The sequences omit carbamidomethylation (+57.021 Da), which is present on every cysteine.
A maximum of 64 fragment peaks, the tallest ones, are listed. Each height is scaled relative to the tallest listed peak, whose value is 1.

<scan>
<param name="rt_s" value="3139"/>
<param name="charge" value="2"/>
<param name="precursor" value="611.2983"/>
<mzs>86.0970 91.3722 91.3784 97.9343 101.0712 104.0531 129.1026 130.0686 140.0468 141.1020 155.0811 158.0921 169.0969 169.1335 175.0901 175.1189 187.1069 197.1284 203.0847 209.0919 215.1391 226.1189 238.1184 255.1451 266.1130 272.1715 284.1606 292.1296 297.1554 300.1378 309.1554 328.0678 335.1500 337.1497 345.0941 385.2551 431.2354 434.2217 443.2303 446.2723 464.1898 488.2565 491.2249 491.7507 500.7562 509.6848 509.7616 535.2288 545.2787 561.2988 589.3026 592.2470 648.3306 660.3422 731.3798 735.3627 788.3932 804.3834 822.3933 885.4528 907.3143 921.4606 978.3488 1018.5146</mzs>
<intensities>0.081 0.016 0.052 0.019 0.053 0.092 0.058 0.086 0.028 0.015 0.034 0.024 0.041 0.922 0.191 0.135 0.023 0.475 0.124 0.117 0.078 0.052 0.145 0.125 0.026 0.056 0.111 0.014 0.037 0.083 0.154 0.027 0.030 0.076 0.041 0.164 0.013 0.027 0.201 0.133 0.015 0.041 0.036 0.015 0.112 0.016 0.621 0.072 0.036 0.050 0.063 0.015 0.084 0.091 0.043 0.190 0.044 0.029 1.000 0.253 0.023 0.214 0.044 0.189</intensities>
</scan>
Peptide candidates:
1. (pyro)-QPGAPGAATGGAGAR (confidence 90%)
Modified residues: cyclisation to pyroglutamate on the N-terminus
Chemical formula: C50H80N18O18
Calculated monoisotopic mass: 1220.5898 Da
Error: -6.3 ppm
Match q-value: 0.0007
Protein match: 40S ribosomal protein S26 (NEMVEDRAFT_v1g177484, A7RG86)
Protein positions: 112-126
Organism: Nematostella vectensis
Stretches of unproven order: Q1-P2, G11-A14
Explained peaks: 175.1189 [y1]; 431.2354 [y5]; 488.2565 [y6]; 589.3026 [y7]; 660.3422 [y8]; 731.3798 [y9]; 788.3932 [y10]; 885.4528 [y11]; 443.2303 [y11 2+]; 209.0919 [b2]; 266.1130 [b3]; 337.1497 [b4]; 491.2249 [b6]; 158.0921 [y1-NH3]; 434.2217 [y11-H2O 2+]; 238.1184 [a3]; 309.1554 [a4]; 101.0712 [Imm-Q]
Apparently also in the isolation window: MAPVSSSDSALR (2+), giving 203.0847 [b2]; 300.1378 [b3]; 446.2723 [y4]; 561.2988 [y5]; 648.3306 [y6]; 735.3627 [y7]; 822.3933 [y8]; 921.4606 [y9]; 1018.5146 [y10]

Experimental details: The sample analysed here came from Nematostella vectensis. The enzyme used for digestion was trypsin. How were the spectra acquired? On Q Exactive, using HCD.